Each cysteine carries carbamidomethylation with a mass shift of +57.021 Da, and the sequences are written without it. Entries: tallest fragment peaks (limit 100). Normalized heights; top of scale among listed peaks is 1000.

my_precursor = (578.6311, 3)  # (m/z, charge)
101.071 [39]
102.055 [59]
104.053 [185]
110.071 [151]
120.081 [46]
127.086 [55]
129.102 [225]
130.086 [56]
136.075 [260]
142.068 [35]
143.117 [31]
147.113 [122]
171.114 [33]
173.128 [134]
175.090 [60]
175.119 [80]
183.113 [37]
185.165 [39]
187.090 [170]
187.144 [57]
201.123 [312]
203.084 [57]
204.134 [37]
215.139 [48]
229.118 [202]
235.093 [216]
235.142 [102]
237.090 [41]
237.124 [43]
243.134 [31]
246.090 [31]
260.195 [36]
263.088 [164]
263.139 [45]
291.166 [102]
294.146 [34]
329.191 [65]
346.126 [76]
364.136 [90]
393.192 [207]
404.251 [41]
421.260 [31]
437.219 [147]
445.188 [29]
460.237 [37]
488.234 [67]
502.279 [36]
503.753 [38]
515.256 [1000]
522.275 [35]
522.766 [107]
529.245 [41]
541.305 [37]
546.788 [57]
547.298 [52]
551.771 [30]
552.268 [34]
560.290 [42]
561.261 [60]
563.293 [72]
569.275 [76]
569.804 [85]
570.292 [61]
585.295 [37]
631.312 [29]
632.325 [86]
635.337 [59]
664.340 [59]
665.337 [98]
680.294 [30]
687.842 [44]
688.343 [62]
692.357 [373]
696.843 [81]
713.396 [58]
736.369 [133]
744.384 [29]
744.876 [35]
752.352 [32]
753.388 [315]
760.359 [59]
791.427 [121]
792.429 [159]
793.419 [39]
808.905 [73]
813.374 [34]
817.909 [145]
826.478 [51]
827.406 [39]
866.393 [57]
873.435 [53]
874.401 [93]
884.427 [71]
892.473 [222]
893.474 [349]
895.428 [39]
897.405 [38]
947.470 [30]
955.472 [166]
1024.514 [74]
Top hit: VELENGHEITAHISGK
Match confidence: 99%
Mods: none
Mass error: -1.7 ppm
Matched intensity: 25%
Backbone bonds with an ion: 12 of 15
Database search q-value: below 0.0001
Neutral mass: 1732.871 Da
Labelled peaks: immonium E (102.055), immonium H (110.071), y1-H2O (129.102), y1-NH3 (130.086), y1 (147.113), a2 (201.123), y2 (204.134), b2 (229.118), y3 (291.166), y4 (404.251), y5 (541.305), y10++ (546.788), y12++ (632.325), y13-H2O++ (687.842), y13-H2O++ isotope (688.343), y13++ (696.843), y7 (713.396), y14-H2O++ (744.384), y14-NH3++ (744.876), y14++ (753.388), y15-H2O++ (808.905), y15++ (817.909), y8 (826.478)
Further peaks fit a co-eluting peptide: MMTVGGGSSSLK [z=2] - y2 (260.195), b2 (263.088), b3 (364.136), y7 (635.337), y8 (692.357), y9 (791.427), y10 (892.473)

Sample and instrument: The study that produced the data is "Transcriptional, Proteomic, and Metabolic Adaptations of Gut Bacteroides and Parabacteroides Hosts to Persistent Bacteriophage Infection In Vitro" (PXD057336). The proteins had been digested by trypsin. The instrument was Orbitrap Exploris 480, and the fragmentation method was HCD.